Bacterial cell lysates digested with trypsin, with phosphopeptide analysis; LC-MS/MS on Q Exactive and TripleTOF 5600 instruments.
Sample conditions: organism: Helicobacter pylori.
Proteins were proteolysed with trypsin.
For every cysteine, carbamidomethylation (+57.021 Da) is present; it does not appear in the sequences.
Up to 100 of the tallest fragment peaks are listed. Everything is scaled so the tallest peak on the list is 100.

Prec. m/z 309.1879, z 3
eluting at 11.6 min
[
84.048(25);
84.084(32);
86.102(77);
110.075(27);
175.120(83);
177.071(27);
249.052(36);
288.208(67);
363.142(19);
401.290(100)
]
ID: NELAPLIR 90%
PTMs: none
Monoisotopic mass: 924.5393 Da
Precursor mass error: +2.8 ppm
Share of listed intensity explained: 51%
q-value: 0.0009
Protein match: KAP NTPase domain-containing protein (HPATCC43504_00866, A0AAD1G3I9)
Position in protein: 51-58
Protein's organism: Helicobacter pylori
Matched peaks: 175.12 = y1, 288.21 = y2, 401.29 = y3